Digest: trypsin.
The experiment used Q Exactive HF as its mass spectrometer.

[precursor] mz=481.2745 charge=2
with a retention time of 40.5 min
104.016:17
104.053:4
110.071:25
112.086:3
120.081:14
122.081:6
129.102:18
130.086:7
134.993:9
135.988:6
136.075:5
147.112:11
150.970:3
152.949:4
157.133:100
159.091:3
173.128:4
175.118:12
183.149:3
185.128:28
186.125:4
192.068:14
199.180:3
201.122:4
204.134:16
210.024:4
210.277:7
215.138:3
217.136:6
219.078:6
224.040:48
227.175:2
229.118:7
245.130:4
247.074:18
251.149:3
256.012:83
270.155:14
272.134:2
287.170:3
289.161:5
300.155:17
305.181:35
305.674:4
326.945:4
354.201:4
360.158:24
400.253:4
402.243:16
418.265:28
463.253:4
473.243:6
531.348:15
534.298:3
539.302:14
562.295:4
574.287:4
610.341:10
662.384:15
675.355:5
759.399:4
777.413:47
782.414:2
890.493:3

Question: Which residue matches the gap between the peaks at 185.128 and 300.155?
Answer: The gap equals 115.027 and corresponds to aspartate (D), which has a residue mass of 115.027.

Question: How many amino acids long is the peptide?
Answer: Residue count: 9.

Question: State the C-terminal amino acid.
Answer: Lysine, K.

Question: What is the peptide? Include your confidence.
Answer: ALDMILTGK (99%)

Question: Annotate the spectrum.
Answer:
imm. M: 104.053
y1-H2O: 129.102
y1-NH3: 130.086
y1: 147.112
a2: 157.133
b2: 185.128
y2-H2O: 186.125
IL-CO internal: 199.180
y4-NH3^2+: 201.122
y2: 204.134
LT internal: 215.138
MI-CO internal: 217.136
DM-CO internal: 219.078
IL internal: 227.175
LD internal: 229.118
MI internal: 245.130
DM internal: 247.074
y3-H2O: 287.170
b3: 300.155
y3: 305.181
LDM internal: 360.158
y4-H2O: 400.253
y4: 418.265
LDMI internal: 473.243
y5: 531.348
y6: 662.384
y7-H2O: 759.399
y7: 777.413
y8: 890.493

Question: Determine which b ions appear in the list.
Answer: b2 and b3.

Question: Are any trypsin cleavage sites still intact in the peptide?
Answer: There are none.

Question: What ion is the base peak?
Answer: Ion a2 is the peak at m/z 157.133: the first 2 residues (AL), charge 1+, minus CO.

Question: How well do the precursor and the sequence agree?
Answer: From the calculated m/z, 481.2730, an error of +3.2 ppm follows.